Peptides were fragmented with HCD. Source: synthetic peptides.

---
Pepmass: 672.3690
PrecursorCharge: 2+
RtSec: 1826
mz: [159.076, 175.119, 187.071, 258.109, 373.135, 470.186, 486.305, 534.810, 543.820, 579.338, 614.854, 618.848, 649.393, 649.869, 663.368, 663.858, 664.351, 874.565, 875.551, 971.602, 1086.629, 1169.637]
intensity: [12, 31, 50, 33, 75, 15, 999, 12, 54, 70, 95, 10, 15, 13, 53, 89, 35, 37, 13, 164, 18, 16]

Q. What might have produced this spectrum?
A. DAADPPKYVLVR
Reliability: 0.99

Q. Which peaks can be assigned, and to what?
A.
159.076,a2
175.119,y1
187.071,b2
258.109,b3
373.135,b4
470.186,b5
486.305,y8(2+)
534.810,y9-H2O(2+)
543.820,y9(2+)
579.338,y10(2+)
614.854,y11(2+)
663.368,prec-H2O(2+)
663.858,prec-NH3(2+)
971.602,y8
1086.629,y9